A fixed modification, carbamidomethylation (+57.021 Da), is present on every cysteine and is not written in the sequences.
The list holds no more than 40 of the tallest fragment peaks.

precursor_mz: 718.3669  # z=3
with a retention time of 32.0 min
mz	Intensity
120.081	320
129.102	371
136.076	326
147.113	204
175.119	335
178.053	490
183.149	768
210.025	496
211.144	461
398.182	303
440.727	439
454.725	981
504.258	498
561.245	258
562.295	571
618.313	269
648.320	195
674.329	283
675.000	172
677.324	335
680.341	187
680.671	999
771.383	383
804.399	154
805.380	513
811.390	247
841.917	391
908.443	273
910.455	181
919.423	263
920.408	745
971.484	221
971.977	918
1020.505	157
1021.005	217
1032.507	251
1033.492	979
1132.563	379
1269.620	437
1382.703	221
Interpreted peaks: 680.671 (y17^3) | 1033.492 (y9) | 971.977 (y16^2) | 183.149 (a2) | 920.408 (y8) | 562.295 (y5) | 805.380 (y7) | 211.144 (b2) | 1269.620 (y11) | 841.917 (y14^2) | 771.383 (b6) | 1132.563 (y10) | 677.324 (y6) | 175.119 (y1) | 136.076 (imm Y) | 398.182 (internal PYH) | 674.329 (internal PYHYI) | 561.245 (internal PYHY) | 811.390 (internal PYHYIH) | 1382.703 (y12) | 1021.005 (y17^2 iso1) | 648.320 (y16^3) | 1020.505 (y17^2)
Peptide call: IPPYHYIHVLDQN(+0.98)SNVSR 98%
Modifications: deamidation on N13; Chemical formula: C97H145N27O29; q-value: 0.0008; Species: Homo sapiens; Precursor neutral mass: 2152.079 Da; Residues whose order the peaks leave open: P3-Y4, H5-Y6, S14-S17

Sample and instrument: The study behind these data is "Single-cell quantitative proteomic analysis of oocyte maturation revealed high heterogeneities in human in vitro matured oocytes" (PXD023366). The sample under study is from Homo sapiens. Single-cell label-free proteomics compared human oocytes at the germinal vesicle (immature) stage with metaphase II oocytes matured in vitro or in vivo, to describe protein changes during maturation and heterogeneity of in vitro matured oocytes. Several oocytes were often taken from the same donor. Conditions of this sample: material: oocyte (single cell); time: metaphase II; treatment: in vitro maturation. The proteins underwent trypsin digestion. MS instrument: Q Exactive HF | fragmentation: HCD.